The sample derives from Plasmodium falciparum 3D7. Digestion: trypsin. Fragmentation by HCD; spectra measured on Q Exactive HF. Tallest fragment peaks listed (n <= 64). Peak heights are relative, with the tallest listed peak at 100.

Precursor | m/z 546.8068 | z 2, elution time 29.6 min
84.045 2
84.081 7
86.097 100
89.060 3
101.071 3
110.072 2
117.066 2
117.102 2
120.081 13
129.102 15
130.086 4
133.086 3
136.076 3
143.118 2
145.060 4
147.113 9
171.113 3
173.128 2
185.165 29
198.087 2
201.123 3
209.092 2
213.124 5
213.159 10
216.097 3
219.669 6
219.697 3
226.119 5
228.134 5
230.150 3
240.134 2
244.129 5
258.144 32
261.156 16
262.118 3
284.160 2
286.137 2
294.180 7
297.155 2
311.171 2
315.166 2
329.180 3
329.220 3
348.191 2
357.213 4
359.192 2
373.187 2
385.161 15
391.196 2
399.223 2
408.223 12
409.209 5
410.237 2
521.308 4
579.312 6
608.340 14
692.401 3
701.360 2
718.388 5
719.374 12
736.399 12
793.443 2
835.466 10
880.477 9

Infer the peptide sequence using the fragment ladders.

The precursor m/z of 546.8068 at charge 2+ translates to a neutral mass of 1091.599 Da.

In the y series, reading runs from the C-terminus and begins at water plus a proton (19.018):
y1 147.113: +128.095 = K
y2 261.156: +114.043 = N
y3 408.223: +147.067 = F
y4 521.308: +113.085 = L/I
y5 608.340: +87.032 = S
y6 736.399: +128.059 = Q
y7 835.466: +99.067 = V
From: last y ion; to: whole peptide (MH+); difference: 257.14 = possibly E + K, or R + T (order not shown)

The b ladder begins at 1.007 (a proton) and is read from the N-terminus:
b2 145.060: +144.053 = possibly G + S (order not shown)
b3 258.144: +113.084 = L/I
b4 357.213: +99.069 = V

So far the sequence reads [144.053 Da]LVQSLFNK, with masses in place of the unread parts. L = Leu or Ile.

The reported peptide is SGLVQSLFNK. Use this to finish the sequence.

144.053 = SG (calculated 144.053)
Calculated mass 1091.598 Da; observed 1091.599 Da.

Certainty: secure, 99%
Ion assignments: 147.113 -> y1, 261.156 -> y2, 408.223 -> y3, 521.308 -> y4, 608.340 -> y5, 736.399 -> y6, 835.466 -> y7, 145.060 -> b2, 258.144 -> b3, 357.213 -> b4, 129.102 -> y1-H2O, 130.086 -> y1-NH3, 244.129 -> y2-NH3, 391.196 -> y3-NH3, 718.388 -> y6-H2O, 719.374 -> y6-NH3, 240.134 -> b3-H2O, 117.066 -> a2, 230.150 -> a3, 329.220 -> a4, 143.118 -> int. GL-CO, 171.113 -> int. GL, 173.128 -> int. SL-CO, 185.165 -> int. LV-CO, 198.087 -> int. QS-H2O, 201.123 -> int. SL, 213.159 -> int. LV, 216.097 -> int. QS, 228.134 -> int. VQ, 262.118 -> int. FN, 297.155 -> int. VQS-H2O, 311.171 -> int. QSL-H2O, 315.166 -> int. VQS, 329.180 -> int. QSL, 348.191 -> int. SLF, 84.045 -> imm(Q-NH3), 84.081 -> imm(K-NH3), 86.097 -> imm(L/I), 101.071 -> imm(Q), 120.081 -> imm(F)